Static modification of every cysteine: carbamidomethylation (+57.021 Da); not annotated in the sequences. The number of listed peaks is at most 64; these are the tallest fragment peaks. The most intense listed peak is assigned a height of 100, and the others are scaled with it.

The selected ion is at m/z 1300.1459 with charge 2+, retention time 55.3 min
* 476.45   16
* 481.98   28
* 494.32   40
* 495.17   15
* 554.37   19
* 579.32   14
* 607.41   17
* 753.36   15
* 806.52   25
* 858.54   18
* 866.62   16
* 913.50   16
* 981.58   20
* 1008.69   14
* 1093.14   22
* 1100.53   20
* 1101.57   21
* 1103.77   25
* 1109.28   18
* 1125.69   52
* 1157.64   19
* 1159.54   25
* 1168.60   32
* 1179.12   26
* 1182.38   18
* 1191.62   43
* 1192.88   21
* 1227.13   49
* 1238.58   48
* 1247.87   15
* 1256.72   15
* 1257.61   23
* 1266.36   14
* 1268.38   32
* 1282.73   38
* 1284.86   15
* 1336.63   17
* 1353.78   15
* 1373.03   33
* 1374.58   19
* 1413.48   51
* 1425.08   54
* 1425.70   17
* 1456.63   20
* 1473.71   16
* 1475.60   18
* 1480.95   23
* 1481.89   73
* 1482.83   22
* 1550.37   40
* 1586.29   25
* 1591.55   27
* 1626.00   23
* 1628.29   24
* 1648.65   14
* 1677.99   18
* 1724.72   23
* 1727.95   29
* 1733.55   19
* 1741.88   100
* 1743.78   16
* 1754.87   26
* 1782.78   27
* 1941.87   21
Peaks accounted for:
y4-H2O 476.45
y4 494.32
y4 isotope 495.17
y7 753.36
b9 858.54
y8 866.62
b11-H2O 1100.53
y10 1125.69
b12-H2O 1157.64
b24^2+ 1227.13
y11 1238.58
y12-NH3 1336.63
y12 1353.78
y13 1425.08
b15-H2O 1456.63
y14 1481.89
y14 isotope 1482.83
y16 1741.88
y18 1941.87
Interpretation: VTSEGALAEM[+15.9949]LGADLQMLSGDPHLK - 90%
Modifications: oxidation on M10 | Cleavages seen: 11 of 24 | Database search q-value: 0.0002 | Protein: Retinol-binding protein 3 (Rbp3, G3V8Q4) | Residues: 973-997 | Neutral mass: 2598.277 Da | Order not fixed by the main ion series: V1-L7, A8-E9, M10-L11, Q16-M17, S19-D21, P22-L24

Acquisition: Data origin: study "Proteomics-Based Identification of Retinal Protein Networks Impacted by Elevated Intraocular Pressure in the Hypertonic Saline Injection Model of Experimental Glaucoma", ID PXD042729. The sample material stems from Rattus norvegicus. The study asks how elevated intraocular pressure changes the retina proteome in a rat model of glaucoma. Ocular hypertension was induced in male retired breeder Brown Norway rats by hypertonic saline injection into an episcleral vein, and retinae were collected three weeks later. These were compared with normotensive control retinae by label-free shotgun proteomics, with selected proteins verified by targeted PRM. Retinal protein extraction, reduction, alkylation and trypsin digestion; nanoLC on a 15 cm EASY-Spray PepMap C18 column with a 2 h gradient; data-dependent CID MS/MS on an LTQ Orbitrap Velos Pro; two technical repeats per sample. Recorded for this sample: strain: Brown Norway; material: retina. Proteins were proteolysed with trypsin. The experiment used LTQ Orbitrap Velos as its mass spectrometer. Expect fragment mass errors of up to 0.5 m/z.